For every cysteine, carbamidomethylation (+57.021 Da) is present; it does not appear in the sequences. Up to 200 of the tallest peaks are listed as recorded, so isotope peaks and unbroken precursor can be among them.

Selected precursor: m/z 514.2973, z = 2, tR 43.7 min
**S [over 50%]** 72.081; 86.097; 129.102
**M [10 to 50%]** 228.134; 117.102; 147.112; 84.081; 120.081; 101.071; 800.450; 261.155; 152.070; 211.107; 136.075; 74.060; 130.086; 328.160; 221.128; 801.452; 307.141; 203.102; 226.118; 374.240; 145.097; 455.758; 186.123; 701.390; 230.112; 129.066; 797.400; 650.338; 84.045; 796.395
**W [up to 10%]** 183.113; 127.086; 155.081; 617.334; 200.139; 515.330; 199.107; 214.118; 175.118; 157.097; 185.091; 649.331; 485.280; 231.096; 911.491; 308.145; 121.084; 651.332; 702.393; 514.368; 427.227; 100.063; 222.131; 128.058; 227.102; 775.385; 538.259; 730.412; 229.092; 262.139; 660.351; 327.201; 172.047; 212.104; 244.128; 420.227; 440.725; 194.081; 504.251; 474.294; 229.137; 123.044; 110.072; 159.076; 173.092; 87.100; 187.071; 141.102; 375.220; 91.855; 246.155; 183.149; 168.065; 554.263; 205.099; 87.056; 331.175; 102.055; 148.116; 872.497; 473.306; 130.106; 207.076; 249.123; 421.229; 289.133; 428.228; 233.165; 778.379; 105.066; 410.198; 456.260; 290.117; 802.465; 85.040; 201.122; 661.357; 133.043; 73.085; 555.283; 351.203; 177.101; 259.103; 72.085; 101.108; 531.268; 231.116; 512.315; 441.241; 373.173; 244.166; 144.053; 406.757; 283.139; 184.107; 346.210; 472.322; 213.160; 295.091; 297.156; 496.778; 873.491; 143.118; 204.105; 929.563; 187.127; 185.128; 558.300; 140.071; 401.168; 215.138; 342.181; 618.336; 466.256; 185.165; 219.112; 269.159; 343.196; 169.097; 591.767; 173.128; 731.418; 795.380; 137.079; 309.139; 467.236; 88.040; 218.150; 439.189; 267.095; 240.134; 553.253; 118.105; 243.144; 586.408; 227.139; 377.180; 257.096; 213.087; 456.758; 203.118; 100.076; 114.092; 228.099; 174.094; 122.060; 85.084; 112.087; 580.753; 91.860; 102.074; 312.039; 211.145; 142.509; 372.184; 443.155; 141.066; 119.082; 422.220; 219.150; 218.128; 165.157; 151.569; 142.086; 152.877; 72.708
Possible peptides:
1. VQVNNVLNK (secure)
Modifications: none
Formula: C44H78N14O14
Calculated monoisotopic mass: 1026.5822 Da
Error: -2.1 ppm
Intensity explained: 44%
Protein match: PX domain-containing protein LEC1 (LEC1, Q06839)
Location: 947-955
Stretches of unproven order: V1-Q2
Peak labels:
- 147.112: y(1)
- 261.155: y(2)
- 374.240: y(3)
- 473.306: y(4)
- 701.390: y(6)
- 351.203: y(6)++
- 800.450: y(7)
- 228.134: b(2)
- 327.201: b(3)
- 441.241: b(4)
- 555.283: b(5)
- 129.102: y(1)-H2O
- 130.086: y(1)-NH3
- 243.144: y(2)-H2O
- 244.128: y(2)-NH3
- 911.491: y(8)-NH3
- 211.107: b(2)-NH3
- 538.259: b(5)-NH3
- 200.139: a(2)
- 328.160: int VNN
- 427.227: int VNNV
- 72.081: imm(V)
- 84.045: imm(Q-NH3)
- 84.081: imm(K-NH3)
- 86.097: imm(L/I)
- 87.056: imm(N)
- 101.071: imm(Q)
- 101.108: imm(K)
- 73.085: imm(V) isotope
- 85.084: imm(K-NH3) isotope
- 87.100: imm(L/I) isotope
- 102.074: imm(Q) isotope
- 130.106: y(1)-H2O isotope
- 148.116: y(1) isotope
- 229.137: b(2) isotope
- 428.228: int VNNV isotope
- 702.393: y(6) isotope
- 801.452: y(7) isotope
Further peaks fit a co-eluting peptide: GATFTQICK [z=2] - b(2) 129.066, b(3) 230.112, y(2) 307.141, b(4) 377.180, y(3) 420.227, y(5) 649.331, y(6) 796.395

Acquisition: Sampled organism(s): Saccharomyces cerevisiae. Sample details: strain: S288c (ATCC 204508); material: tryptic digest of whole cells with spiked-in protein digests; spike-in mixture: sample 1. Protease used: trypsin. Fragment spectra were generated by HCD and measured on Q Exactive.